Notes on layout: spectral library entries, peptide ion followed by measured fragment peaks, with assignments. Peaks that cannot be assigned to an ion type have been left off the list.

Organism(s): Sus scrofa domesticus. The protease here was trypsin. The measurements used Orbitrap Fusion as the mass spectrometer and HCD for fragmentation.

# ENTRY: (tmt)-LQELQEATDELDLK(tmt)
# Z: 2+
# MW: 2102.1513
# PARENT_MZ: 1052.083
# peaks
230.170: 100 whole tag; 376.275: 53 y(1); 489.359: 39 y(2)
343.254: 28 b(1); 315.259: 18 a(1); 600.355: 15 b(3)
970.536: 14 b(6); 471.312: 13 b(2); 586.377: 13 y(3)-H2O
1043.069: 8 precursor-H2O²⁺; 841.499: 8 b(5); 713.435: 7 b(4)
604.384: 6 y(3); 1133.611: 5 y(8)
How sure: 99%

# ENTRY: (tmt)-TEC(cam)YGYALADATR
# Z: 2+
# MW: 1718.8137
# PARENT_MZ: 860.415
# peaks
230.170: 100 whole tag; 347.203: 70 y(3); 175.119: 56 y(1)
1074.471: 26 b(7); 840.372: 21 b(5); 1003.431: 19 b(6)
136.075: 18 immonium Y; 460.260: 18 b(2); 331.217: 17 b(1)
620.287: 16 b(3); 1373.612: 15 b(10); 937.470: 10 y(9)
975.441: 10 a(6); 592.293: 10 a(3); 259.139: 9 y(2)-NH3
1100.536: 8 y(10); 1260.566: 8 y(11); 303.223: 8 a(1)
1187.558: 8 b(8); 851.404: 8 precursor-H2O²⁺; 783.349: 8 b(4)
432.265: 7 a(2); 755.362: 6 a(4); 1389.597: 6 y(12)
258.109: 5 int(ADA); 173.092: 5 int(AT); 158.092: 5 y(1)-NH3
330.177: 5 y(3)-NH3
How sure: 99%

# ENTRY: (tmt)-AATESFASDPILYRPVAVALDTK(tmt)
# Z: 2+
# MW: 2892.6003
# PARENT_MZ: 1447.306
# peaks
893.045: 100 y(14)²⁺; 230.170: 53 whole tag; 477.323: 47 y(2)
1109.531: 36 b(9); 689.365: 23 b(5); 376.276: 19 y(1)
301.207: 18 b(1); 372.244: 15 b(2); 602.336: 14 b(4)
907.469: 13 b(7); 273.212: 12 a(1); 592.351: 11 y(3)
836.438: 11 b(6); 473.291: 10 b(3); 574.338: 9 y(3)-H2O
1209.152: 7 b(21)²⁺; 1142.702: 6 y(9); 211.142: 4 int(PI)
How sure: 99%

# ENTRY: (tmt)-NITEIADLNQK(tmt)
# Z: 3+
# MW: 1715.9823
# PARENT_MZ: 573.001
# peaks
687.386: 100 b(4); 376.275: 63 y(1); 230.170: 49 whole tag
618.377: 38 y(3); 800.470: 26 b(5); 504.334: 20 y(2)
457.297: 18 b(2); 344.213: 16 b(1); 558.344: 16 b(3)
986.532: 16 b(7); 659.392: 13 a(4); 871.507: 12 b(6)
601.349: 11 y(3)-NH3; 540.334: 10 b(3)-H2O; 669.376: 9 b(4)-H2O
487.307: 9 y(2)-NH3; 846.486: 9 y(5); 429.302: 7 a(2)
731.460: 5 y(4); 917.523: 4 y(6); 829.460: 4 y(5)-NH3
187.071: 4 int(AD); 772.470: 4 a(5); 102.055: 3 immonium E
215.139: 3 int(IT); 714.434: 3 y(4)-NH3; 244.157: 3 y(2)-NH3²⁺
300.155: 3 int(IAD); 900.497: 3 y(6)-NH3; 486.324: 3 y(2)-H2O
How sure: 99%

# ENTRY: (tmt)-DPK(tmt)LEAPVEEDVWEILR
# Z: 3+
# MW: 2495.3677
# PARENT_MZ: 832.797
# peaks
230.170: 100 whole tag; 345.197: 85 b(1); 521.321: 80 b(5)²⁺
1077.095: 64 y(16)²⁺ 13C; 841.454: 62 b(11)²⁺; 175.119: 50 y(1)
556.839: 46 b(6)²⁺; 815.476: 44 y(6); 1076.593: 38 y(16)²⁺
159.091: 22 immonium W; 1384.703: 18 y(11); 890.988: 17 b(12)²⁺
401.287: 15 y(3); 697.442: 14 int(PK(tmt)LE); 456.799: 13 b(4)²⁺
1188.589: 13 y(9); 655.401: 11 b(8)²⁺ 13C; 288.203: 10 y(2)
716.408: 10 y(5); 1059.541: 10 y(8); 930.508: 9 y(7)
719.420: 9 b(9)²⁺; 768.481: 9 int(PK(tmt)LEA); 654.899: 9 b(8)²⁺
102.055: 9 immonium E; 605.368: 9 b(7)²⁺; 400.257: 9 b(3)²⁺
271.177: 9 y(2)-NH3; 570.239: 8 int(PVEED)
How sure: 99%

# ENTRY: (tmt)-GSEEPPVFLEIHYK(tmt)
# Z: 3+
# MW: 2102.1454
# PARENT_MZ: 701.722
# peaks
632.308: 100 b(4); 539.338: 79 y(2); 376.275: 52 y(1)
230.170: 46 whole tag; 676.397: 43 y(3); 925.481: 41 b(7)
120.081: 34 immonium F; 110.071: 31 immonium H; 338.702: 27 y(3)²⁺
729.360: 23 b(5); 503.266: 18 b(3); 1072.548: 17 b(8)
789.480: 13 y(4); 604.313: 12 a(4); 897.487: 11 a(7)
918.521: 11 y(5); 233.164: 8 int(FL-CO); 294.181: 6 int(PPV)
1315.675: 6 b(10) 13C; 169.133: 6 int(PV-CO); 1031.607: 6 y(6)
1314.674: 6 b(10); 683.375: 5 int(PPVFLE); 301.129: 5 int(HY)
273.134: 5 int(HY-CO); 251.150: 5 int(IH); 261.159: 5 int(FL)
390.202: 5 int(FLE); 197.128: 4 int(PV); 243.133: 4 int(LE)
614.298: 4 b(4)-H2O; 475.271: 4 a(3); 441.249: 4 int(PPVF)
1044.552: 3 a(8); 1178.672: 3 y(7); 136.075: 3 immonium Y
374.223: 3 b(2); 102.055: 3 immonium E; 215.139: 3 int(LE-CO)
826.413: 3 b(6)
How sure: 99%